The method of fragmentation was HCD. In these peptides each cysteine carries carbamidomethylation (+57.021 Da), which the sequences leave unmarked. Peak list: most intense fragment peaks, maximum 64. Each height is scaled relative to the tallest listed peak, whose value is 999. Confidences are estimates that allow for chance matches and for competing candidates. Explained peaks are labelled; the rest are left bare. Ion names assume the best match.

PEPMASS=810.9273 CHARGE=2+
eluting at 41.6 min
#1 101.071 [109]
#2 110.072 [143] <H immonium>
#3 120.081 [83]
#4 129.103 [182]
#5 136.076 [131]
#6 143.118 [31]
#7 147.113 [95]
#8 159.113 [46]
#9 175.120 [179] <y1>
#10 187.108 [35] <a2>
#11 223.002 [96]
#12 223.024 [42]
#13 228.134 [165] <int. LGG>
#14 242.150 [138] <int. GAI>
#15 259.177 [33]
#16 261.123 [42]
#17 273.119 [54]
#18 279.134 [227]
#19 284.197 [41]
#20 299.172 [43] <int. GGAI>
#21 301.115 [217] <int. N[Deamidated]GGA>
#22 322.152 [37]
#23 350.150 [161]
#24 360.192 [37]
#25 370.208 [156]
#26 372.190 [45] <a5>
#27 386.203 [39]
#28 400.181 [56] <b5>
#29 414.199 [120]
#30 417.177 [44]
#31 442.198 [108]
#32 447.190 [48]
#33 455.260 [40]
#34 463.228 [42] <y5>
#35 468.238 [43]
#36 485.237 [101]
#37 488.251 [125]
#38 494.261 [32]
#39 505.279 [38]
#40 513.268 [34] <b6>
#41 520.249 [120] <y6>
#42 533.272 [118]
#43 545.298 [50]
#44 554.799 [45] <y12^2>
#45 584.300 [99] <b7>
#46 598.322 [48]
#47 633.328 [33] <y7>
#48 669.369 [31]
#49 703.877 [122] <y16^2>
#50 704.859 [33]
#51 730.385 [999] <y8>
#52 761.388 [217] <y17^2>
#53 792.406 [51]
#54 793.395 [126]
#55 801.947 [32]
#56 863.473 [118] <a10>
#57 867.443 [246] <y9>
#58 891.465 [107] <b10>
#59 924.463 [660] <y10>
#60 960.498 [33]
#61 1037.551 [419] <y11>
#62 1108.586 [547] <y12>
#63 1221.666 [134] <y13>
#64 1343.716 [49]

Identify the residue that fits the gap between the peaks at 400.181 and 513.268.
The distance between the peaks is 113.087, which fits the residue mass of leucine or isoleucine (L/I), 113.084.

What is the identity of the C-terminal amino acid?
R, that is, arginine.

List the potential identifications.
VN[Deamidated]GGAIALGHPLGGSGSR
Probability correct: 0.99